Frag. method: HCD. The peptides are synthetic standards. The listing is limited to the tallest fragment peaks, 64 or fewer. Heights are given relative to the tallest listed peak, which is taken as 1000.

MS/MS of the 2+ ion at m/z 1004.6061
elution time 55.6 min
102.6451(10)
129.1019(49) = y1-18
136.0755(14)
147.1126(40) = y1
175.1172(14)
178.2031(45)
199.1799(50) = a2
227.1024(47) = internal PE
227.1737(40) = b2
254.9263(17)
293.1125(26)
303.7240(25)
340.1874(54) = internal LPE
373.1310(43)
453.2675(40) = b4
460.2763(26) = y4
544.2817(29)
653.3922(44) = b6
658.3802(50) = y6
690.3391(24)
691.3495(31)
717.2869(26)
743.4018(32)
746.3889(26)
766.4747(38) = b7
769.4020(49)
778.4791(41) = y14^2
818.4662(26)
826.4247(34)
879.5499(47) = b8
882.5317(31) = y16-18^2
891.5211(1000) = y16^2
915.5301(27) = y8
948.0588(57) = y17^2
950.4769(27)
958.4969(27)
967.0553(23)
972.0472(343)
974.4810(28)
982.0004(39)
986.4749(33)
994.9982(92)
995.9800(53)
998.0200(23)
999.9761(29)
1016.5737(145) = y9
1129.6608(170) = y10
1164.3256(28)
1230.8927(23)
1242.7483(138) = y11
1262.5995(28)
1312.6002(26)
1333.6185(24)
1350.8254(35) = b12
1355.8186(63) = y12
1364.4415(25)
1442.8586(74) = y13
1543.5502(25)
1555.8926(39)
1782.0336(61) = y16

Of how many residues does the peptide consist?
Length: 18 residues.

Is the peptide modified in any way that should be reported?
None to report.

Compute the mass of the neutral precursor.
2007.198 Da, from (m/z − 1.00728) × 2.

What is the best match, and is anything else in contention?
{"LLPELSLLITTRPTALEK": "almost certain"}

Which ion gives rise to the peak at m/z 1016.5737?
m/z 1016.5737 is due to y9, that is, the last 9 residues (TTRPTALEK), charge 1+.

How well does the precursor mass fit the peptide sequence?
Theoretical m/z = 1004.6063, thus error = -0.2 ppm.

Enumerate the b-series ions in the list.
b2, b4, b6, b7, b8 and b12.